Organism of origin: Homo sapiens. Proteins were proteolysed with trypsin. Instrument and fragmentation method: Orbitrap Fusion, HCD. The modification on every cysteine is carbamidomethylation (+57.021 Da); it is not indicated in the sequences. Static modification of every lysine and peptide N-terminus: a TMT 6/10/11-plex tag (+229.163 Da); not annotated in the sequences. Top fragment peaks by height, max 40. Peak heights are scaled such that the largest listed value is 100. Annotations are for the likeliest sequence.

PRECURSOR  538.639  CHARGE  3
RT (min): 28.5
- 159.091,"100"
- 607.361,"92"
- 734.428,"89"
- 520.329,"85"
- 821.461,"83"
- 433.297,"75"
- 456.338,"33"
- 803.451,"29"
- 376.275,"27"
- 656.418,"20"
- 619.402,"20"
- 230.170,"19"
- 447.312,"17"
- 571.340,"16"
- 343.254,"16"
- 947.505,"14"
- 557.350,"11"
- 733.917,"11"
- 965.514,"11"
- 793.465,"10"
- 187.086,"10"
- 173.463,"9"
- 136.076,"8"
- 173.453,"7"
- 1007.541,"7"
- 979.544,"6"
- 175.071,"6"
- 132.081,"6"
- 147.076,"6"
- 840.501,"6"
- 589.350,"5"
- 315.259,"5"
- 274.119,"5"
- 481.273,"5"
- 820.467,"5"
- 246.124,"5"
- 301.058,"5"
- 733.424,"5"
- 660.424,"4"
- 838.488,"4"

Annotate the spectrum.
136.076 imm Y, 147.076 SS-CO internal, 159.091 imm W, 175.071 SS internal, 230.170 intact tag, 246.124 SW-CO internal, 274.119 SW internal, 315.259 a1, 343.254 b1, 376.275 y1, 433.297 y2, 456.338 b2, 520.329 y3, 589.350 y4-H2O, 607.361 y4, 619.402 b3, 734.428 b4, 793.465 a5, 803.451 b5-H2O, 821.461 b5, 979.544 a6, 1007.541 b6

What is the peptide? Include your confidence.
{"LIYDSWSSGK": 0.99}
Probable second peptide in the scan: DIVVPSLNVAK, 3+, precursor 538.34. Ions: 447.312 y2, 557.350 b3, 656.418 b4, 660.424 y4, 840.501 b6